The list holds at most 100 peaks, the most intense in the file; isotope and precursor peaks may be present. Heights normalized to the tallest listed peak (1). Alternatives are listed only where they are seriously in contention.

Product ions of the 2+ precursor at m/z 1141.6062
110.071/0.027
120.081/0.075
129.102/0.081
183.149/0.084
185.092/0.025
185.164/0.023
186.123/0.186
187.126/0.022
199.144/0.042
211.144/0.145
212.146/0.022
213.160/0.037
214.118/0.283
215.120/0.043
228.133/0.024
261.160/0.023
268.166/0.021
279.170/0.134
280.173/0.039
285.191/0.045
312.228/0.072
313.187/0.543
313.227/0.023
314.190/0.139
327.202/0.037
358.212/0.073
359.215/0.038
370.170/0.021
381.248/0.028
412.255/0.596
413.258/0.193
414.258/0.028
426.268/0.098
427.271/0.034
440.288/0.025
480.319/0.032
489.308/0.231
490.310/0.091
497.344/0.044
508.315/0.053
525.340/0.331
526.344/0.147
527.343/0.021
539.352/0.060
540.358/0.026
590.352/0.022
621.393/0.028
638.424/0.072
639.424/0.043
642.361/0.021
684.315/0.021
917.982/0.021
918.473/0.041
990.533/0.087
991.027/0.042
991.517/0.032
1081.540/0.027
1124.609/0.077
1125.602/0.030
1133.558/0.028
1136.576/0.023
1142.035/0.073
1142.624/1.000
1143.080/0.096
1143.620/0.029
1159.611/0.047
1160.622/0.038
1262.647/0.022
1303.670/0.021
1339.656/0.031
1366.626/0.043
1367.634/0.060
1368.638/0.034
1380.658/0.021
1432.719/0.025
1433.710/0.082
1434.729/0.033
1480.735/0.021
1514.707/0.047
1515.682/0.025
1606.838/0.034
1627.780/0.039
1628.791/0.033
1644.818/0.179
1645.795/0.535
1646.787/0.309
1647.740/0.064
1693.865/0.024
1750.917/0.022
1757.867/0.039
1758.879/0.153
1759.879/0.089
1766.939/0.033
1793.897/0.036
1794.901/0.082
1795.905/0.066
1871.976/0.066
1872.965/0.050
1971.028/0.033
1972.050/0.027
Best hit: NVVVILPDSADRYYSTPLFI (prob. 0.99)
Mods: none
Chemical formula: C107H164N24O31
Theoretical neutral mass: 2281.1994 Da
Error: -0.7 ppm
Matched intensity: 49%
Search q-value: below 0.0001
Source protein: cysteine synthase (Amuc_1301, B2URP0)
Location: 290-309
Organism: Akkermansia muciniphila
Precursor neutral mass: 2281.198 Da
Order not shown by the fragments: N1-V2, P7-D8, S9-D11, R12-S15, P17-L18, F19-I20
Ion assignments:
- y2, 279.170
- y4, 489.308
- y5, 590.352
- y9, 1159.611
- y12, 1432.719
- y15, 1757.867
- b2, 214.118
- b3, 313.187
- b4, 412.255
- b5, 525.340
- b6, 638.424
- b16, 1793.897
- y2-H2O, 261.160
- y14-NH3, 1627.780
- b5-NH3, 508.315
- b6-NH3, 621.393
- a2, 186.123
- a3, 285.191
- a5, 497.344
- internal-LP-CO, 183.149
- internal-VI-CO, 185.164
- internal-VV, 199.144
- internal-LP, 211.144
- internal-VI, 213.160
- internal-VVI, 312.228
- internal-PLF, 358.212
- imm(F), 120.081
- a2 iso1, 187.126
- internal-LP iso1, 212.146
- b2 iso1, 215.120
- y2 iso1, 280.173
- b3 iso1, 314.190
- internal-PLF iso1, 359.215
- b4 iso1, 413.258
- b4 iso2, 414.258
- y4 iso1, 490.310
- b5 iso1, 526.344
- b5 iso2, 527.343
- b6 iso1, 639.424
- y9 iso1, 1160.622
- y14-NH3 iso1, 1628.791

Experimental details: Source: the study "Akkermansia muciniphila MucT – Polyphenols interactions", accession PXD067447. Taxonomy: Akkermansia muciniphila ATCC BAA-835. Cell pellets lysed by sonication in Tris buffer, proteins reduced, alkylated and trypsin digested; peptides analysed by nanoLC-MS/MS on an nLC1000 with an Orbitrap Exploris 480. Recorded for this sample: strain: MucT (ATCC BAA-835); material: cells; medium: basal medium; treatment: vehicle control; time: 21 h. The enzyme used for digestion was trypsin. These are HCD spectra acquired on Orbitrap Exploris 480.